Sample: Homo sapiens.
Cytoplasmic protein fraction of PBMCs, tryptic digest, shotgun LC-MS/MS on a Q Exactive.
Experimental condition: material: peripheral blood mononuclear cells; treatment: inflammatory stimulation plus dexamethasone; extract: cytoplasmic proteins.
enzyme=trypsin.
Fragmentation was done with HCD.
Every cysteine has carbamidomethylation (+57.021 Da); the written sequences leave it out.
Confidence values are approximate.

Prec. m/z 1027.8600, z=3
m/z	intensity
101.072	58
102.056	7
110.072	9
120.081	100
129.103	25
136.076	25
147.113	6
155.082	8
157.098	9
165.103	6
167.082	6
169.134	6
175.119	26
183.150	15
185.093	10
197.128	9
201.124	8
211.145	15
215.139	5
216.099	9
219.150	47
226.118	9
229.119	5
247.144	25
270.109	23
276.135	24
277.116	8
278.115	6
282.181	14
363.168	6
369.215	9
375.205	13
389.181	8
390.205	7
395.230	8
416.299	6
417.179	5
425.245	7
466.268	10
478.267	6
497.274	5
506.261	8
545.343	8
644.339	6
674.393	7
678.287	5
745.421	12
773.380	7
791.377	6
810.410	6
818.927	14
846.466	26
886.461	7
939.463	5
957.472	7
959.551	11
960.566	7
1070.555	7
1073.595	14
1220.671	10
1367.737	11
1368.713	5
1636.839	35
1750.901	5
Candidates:
  VFQPSPLASQFELPGDFFNLTAEEIKR selected as M+1 (confidence 0.65)
  VFQPSPLASQ[Deamidated]FELPGDFFNLTAEEIKR (confidence 0.20)
The extra dalton could be deamidation or an isotope peak.
Species: Homo sapiens
Neutral mass: 3080.558 Da (M+1 peak)
Labelled peaks for the leading candidate:
101.072 → immonium Q
102.056 → immonium E
120.081 → immonium F
155.082 → internal PG
157.098 → internal PS-CO
167.082 → internal PS-H2O
175.119 → y1
183.150 → internal PL-CO
185.093 → internal PS
197.128 → internal LT-H2O
211.145 → internal PL
215.139 → internal LT
216.099 → internal SQ
219.150 → a2
226.118 → internal QP
247.144 → b2
270.109 → internal PGD
276.135 → internal FQ
282.181 → internal PLA
363.168 → internal SQF
369.215 → internal SPLA
375.205 → b3
390.205 → internal FEL
395.230 → internal PSPL
416.299 → y3
417.179 → internal PGDF
466.268 → internal PSPLA
497.274 → internal PLASQ
545.343 → y4
644.339 → internal PLASQF
674.393 → y5
678.287 → internal PGDFFN
745.421 → y6
810.410 → y14-NH3++
818.927 → y14++
846.466 → y7
959.551 → y8
1073.595 → y9
1220.671 → y10
1367.737 → y11
1636.839 → y14